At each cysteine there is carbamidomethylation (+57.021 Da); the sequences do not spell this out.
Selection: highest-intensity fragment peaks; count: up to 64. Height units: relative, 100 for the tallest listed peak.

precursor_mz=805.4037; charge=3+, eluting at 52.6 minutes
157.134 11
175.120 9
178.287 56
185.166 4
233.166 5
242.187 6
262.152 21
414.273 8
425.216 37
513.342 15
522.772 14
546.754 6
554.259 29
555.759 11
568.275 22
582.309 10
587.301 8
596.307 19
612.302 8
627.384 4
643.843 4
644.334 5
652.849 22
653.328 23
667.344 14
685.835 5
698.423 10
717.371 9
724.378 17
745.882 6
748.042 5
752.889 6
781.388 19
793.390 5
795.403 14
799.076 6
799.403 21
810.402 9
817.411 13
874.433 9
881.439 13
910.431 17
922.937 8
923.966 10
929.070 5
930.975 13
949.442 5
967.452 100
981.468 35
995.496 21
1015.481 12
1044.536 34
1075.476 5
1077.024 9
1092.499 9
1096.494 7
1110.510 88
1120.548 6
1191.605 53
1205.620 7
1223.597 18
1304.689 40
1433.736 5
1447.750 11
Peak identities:
175.120 y1 +R
262.152 y2 +S
425.216 y3 +Y
554.259 y4 +E
653.328 y5 +V
781.388 y6 +Q
910.431 y7 +E
967.452 y8 +G
1110.510 y9 +E(me)
555.759 y9++
1223.597 y10 +L
612.302 y10++
685.835 y11++ +F
414.273 b4
513.342 b5 +V
627.384 b6 +N
698.423 b7 +A
1044.536 b11
522.772 b11++
1191.605 b12 +F
596.307 b12++
1304.689 b13 +L
652.849 b13++
1447.750 b14 +E(me)
724.378 b14++
752.889 b15++ +G
817.411 b16++ +E
881.439 b17++ +Q
930.975 b18++ +V
995.496 b19++ +E
1077.024 b20++ +Y
1120.548 b21++ +S
949.442 y8-H2O
1092.499 y9-H2O
546.754 y9-H2O++
587.301 b12-H2O++
643.843 b13-H2O++
644.334 b13-NH3++
799.403 precursor-H2O+++
Suggested sequence: KATIVNAGSSDFLE(me)GEQVEYSR
Estimated confidence: high
Theoretical neutral mass: 2413.1761 Da | Error: +5.4 ppm | Matched intensity: 73% | Protein match: DNA-directed RNA polymerase subunit beta' (rpoC, P0A8T8) | Protein's organism: Escherichia coli | Measured neutral mass: 2413.189 Da | Order not shown by the fragments: K1-I4, G8-D11

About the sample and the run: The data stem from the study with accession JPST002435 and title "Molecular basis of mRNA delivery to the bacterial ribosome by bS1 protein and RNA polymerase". Sample species: Escherichia coli. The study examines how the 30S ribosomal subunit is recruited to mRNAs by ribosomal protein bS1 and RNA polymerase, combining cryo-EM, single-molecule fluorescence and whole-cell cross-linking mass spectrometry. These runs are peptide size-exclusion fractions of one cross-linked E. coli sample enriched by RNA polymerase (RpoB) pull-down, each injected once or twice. Sample conditions: fraction: peptide SEC fraction 8. The enzyme used for digestion was trypsin. MS instrument: Orbitrap Fusion Lumos | fragmentation: HCD.